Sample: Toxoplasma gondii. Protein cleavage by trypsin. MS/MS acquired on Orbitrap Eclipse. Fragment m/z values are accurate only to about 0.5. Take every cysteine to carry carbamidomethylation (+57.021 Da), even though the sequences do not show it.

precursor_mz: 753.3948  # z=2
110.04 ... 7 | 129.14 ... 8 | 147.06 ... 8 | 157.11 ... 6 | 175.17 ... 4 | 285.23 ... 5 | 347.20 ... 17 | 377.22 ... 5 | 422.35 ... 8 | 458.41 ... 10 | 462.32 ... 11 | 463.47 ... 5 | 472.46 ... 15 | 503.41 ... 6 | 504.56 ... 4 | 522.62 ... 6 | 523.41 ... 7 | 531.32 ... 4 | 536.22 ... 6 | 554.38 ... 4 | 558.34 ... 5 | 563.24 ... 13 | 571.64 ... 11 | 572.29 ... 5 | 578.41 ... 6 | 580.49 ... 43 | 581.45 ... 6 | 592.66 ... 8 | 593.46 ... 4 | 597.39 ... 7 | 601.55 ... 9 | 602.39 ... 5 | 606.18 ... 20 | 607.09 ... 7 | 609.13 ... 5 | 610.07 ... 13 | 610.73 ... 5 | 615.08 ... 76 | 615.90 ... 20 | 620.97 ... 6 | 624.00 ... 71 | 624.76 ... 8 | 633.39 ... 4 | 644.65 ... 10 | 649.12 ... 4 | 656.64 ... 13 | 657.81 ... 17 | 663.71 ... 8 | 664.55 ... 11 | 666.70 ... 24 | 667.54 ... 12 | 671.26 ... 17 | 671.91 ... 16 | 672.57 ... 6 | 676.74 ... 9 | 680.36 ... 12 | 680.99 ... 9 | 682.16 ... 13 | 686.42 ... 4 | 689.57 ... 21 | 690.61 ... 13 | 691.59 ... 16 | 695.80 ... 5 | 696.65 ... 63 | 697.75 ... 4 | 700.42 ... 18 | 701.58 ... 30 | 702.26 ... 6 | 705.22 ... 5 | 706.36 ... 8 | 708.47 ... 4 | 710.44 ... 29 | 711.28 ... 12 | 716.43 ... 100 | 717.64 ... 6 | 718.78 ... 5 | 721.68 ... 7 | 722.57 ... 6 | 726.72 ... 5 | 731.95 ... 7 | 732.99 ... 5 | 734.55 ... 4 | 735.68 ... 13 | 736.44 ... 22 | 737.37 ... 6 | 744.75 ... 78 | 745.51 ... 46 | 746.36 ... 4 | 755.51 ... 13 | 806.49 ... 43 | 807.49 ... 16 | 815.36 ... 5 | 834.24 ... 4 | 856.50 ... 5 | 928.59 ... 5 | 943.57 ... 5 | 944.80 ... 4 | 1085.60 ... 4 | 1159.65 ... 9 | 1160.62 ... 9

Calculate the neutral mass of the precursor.
First m/z − 1.00728, then × 2: 1504.775 Da.

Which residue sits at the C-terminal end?
Lysine, written K.

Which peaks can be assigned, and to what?
| m/z | ion |
|---|---|
| 110.04 | H immonium |
| 147.06 | y1 |
| 285.23 | b2 |
| 347.20 | y3 |
| 422.35 | b3 |
| 462.32 | y4 or b4-NH3 |
| 472.46 | b8 2+ |
| 563.24 | y5 |
| 578.41 | b5 |
| 580.49 | b10 2+ |
| 624.00 | b11 2+ |
| 691.59 | b6 |
| 700.42 | y6 |
| 744.75 | parent-H2O 2+ |
| 806.49 | b7 |
| 807.49 | b7 13C |
| 815.36 | y7 |
| 928.59 | y8 |
| 943.57 | b8 |
| 1159.65 | b10 |

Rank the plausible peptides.
* RQHGVLDHTDSIK | 99%

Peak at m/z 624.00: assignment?
Peak at m/z 624.00, assigned b11 2+: the first 11 residues (RQHGVLDHTDS), charge 2+.

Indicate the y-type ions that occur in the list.
y1, y3, y5, y6, y7 and y8.